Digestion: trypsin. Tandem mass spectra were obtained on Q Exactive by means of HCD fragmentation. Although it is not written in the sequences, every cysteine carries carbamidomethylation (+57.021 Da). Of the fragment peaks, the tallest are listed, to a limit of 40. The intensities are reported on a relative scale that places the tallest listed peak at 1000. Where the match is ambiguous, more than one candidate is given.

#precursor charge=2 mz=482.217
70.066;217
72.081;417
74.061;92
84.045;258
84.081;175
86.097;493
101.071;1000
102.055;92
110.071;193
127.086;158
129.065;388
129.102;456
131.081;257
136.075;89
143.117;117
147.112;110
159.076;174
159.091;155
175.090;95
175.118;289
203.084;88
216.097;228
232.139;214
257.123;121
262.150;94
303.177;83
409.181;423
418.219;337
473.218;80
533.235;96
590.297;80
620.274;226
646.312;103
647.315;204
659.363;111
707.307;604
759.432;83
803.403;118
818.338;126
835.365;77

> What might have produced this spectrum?
GAQSSDWGR
Estimated confidence: 99%
Lower-ranked matches: none

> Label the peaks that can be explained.
175.118 -> y1, 232.139 -> y2, 418.219 -> y3, 620.274 -> y5, 707.307 -> y6, 835.365 -> y7, 129.065 -> b2, 257.123 -> b3, 818.338 -> y7-NH3, 409.181 -> y7-H2O++, 101.071 -> a2, 216.097 -> int. QS, 84.045 -> imm(Q-NH3), 159.091 -> imm(W)

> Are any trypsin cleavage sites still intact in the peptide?
No missed sites.

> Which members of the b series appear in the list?
b2 and b3.